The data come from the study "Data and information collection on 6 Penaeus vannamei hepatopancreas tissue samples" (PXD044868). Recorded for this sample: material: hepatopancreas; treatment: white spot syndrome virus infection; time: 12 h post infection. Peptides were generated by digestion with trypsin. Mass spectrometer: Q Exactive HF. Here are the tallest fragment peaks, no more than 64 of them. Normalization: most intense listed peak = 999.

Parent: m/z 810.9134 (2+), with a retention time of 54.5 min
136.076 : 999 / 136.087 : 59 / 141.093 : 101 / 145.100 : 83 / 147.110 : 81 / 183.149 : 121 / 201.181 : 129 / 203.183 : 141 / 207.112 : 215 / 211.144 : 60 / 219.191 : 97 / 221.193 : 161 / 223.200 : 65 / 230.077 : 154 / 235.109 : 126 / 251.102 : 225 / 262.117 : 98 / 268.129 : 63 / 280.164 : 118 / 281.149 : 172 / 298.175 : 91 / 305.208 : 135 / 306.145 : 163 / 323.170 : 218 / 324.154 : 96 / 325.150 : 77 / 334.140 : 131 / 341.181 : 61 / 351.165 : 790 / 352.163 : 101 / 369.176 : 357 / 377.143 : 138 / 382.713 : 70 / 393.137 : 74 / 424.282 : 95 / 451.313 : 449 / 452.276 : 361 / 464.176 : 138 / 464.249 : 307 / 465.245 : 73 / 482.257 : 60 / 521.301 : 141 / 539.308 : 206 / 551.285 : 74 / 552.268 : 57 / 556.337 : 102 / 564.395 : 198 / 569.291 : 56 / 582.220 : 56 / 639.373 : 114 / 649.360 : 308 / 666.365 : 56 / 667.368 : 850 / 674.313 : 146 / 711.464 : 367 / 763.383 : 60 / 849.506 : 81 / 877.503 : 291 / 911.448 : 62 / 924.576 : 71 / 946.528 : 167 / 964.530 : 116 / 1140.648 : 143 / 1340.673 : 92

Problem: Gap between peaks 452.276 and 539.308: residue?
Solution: The observed gap, 87.032, agrees with the residue mass of serine (S), 87.032.

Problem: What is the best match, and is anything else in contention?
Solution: [+304.2054]-FSQPLSFNDYV 99%

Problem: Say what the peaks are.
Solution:
* 136.076 = immonium Y
* 280.164 = internal PLS-H2O
* 281.149 = y2
* 298.175 = internal PLS
* 377.143 = internal FND
* 393.137 = internal NDY
* 424.282 = a1
* 452.276 = b1
* 464.176 = internal SFND
* 521.301 = b2-H2O
* 539.308 = b2
* 639.373 = a3
* 649.360 = b3-H2O
* 667.368 = b3
* 674.313 = internal PLSFND
* 849.506 = a5
* 877.503 = b5
* 946.528 = b6-H2O
* 964.530 = b6
* 1340.673 = b9

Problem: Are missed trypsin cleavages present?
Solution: No site was missed.

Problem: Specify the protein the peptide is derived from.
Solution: Trypsinogen 2 (C7M84_012950, A0A3R7M136), residues 135 to 145 (shared; other genes: 4).

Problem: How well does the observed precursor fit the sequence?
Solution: Calc. m/z 810.9142, error -1.0 ppm.